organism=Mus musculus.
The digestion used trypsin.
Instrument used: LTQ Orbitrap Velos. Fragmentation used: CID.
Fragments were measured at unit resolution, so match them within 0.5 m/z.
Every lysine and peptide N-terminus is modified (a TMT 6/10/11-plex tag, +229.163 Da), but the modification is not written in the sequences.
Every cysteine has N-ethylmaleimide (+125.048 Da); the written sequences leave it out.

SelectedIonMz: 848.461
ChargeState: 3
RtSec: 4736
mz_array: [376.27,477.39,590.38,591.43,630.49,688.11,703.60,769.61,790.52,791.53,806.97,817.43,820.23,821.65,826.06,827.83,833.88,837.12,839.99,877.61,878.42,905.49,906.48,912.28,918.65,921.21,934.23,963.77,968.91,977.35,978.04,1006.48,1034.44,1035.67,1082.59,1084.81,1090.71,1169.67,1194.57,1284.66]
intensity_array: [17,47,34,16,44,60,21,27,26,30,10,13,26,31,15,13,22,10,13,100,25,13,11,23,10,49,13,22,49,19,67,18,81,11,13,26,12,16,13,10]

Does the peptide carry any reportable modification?
No reportable modification.

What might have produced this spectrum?
RAQIFPMADDYTDSLITK, high

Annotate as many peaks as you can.
376.27,y1
477.39,y2
590.38,y3
591.43,y3 13C
630.49,b9++
688.11,b10++
703.60,y4
769.61,b11++
790.52,y5
820.23,b12++
877.61,b13++
905.49,y6
921.21,b14++
977.35,b15++
1006.48,y7
1034.44,b16++
1084.81,b17++
1169.67,y8
1284.66,y9

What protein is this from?
5-aminolevulinate synthase, non-specific, mitochondrial (Alas1, Q8VC19), residues 227 to 244.

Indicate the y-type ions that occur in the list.
y1, y2, y3, y4, y5, y6, y7, y8 and y9.

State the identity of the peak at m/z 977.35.
For m/z 977.35, the assignment is b15++: the first 15 residues (RAQIFPMADDYTDSL), charge 2+.